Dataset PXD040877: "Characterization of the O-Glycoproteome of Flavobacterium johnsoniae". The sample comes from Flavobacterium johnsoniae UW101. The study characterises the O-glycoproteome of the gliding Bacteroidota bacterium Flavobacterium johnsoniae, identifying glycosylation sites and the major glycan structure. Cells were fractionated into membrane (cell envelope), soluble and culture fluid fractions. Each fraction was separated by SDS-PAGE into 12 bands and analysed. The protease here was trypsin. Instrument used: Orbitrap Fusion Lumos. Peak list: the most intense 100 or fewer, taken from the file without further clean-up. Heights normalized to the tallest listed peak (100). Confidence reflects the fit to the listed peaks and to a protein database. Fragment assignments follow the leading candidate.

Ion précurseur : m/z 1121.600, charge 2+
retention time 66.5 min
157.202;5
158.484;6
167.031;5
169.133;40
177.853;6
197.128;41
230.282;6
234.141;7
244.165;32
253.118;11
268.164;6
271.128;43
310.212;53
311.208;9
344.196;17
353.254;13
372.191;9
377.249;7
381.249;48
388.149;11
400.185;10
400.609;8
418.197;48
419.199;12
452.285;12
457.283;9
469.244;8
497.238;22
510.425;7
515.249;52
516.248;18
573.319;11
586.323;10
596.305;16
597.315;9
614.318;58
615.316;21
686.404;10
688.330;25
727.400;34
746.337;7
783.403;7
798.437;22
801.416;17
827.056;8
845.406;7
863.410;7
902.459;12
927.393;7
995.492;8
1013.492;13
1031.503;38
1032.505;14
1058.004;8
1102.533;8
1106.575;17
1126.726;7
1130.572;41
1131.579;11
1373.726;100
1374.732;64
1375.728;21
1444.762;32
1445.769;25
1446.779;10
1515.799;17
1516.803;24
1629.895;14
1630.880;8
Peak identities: y(2) at 244.165; y(5) at 573.319; y(6) at 686.404; y(10) at 1106.575; y(13) at 1373.726; y(14) at 1444.762; y(15) at 1515.799; b(2) at 271.128; b(3) at 418.197; b(4) at 515.249; b(5) at 614.318; b(6) at 727.400; b(7) at 798.437; b(2)-H2O at 253.118; b(3)-H2O at 400.185; b(4)-H2O at 497.238; b(5)-H2O at 596.305; a(5) at 586.323; internal-PV-CO at 169.133; internal-PV at 197.128; internal-PAV at 268.164; internal-PVL at 310.212; internal-FPV at 344.196; internal-PVLA at 381.249; internal-PVLAA at 452.285; internal-FPVL at 457.283; b(3) M+1 at 419.199; b(4) M+1 at 516.248; b(5) M+1 at 615.316; y(13) M+1 at 1374.732; y(13) M+2 at 1375.728; y(14) M+1 at 1445.769; y(14) M+2 at 1446.779; y(15) M+1 at 1516.803
Suggested sequence: (+42.01)-LDFPVLAAPAVTFGDITEVPK
Confidence: strong, 90%
Modifications: acetylation on the N-terminus
Elemental formula: C106H164N22O31
Share of listed intensity explained: 72%
Bonds covered: 11 of 20
Taxon: Flavobacterium johnsoniae